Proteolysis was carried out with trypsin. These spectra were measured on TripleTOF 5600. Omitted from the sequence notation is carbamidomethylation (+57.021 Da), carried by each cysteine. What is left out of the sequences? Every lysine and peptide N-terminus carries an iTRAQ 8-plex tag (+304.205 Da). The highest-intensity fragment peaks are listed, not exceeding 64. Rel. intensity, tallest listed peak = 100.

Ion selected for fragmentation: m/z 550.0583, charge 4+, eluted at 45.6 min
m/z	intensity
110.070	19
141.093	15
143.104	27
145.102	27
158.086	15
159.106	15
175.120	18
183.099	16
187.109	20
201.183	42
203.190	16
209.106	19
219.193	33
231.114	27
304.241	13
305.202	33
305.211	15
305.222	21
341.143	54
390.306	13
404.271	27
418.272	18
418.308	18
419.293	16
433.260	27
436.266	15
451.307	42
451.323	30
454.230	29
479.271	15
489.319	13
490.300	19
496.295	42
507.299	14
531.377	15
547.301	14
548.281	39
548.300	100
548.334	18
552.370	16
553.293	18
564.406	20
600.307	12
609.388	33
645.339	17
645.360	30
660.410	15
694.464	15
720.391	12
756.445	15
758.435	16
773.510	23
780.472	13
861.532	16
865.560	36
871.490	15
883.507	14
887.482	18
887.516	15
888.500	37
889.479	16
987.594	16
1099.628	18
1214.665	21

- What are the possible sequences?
  - QDPLPQDLVMFLHALR (prob. 99%)

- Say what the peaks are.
  imm(H) = 110.070, y1 = 175.120, intact tag = 305.211, int(PQD) = 341.143, int(LPQD) = 454.230, y4-NH3 = 479.271, y4 = 496.295, b2 = 548.300, int(PQDLV) = 553.293, y5 = 609.388, b3 = 645.360, y12²⁺ = 720.391, y6 = 756.445, b4 = 758.435, y7 = 887.482, y9 = 1099.628, y10 = 1214.665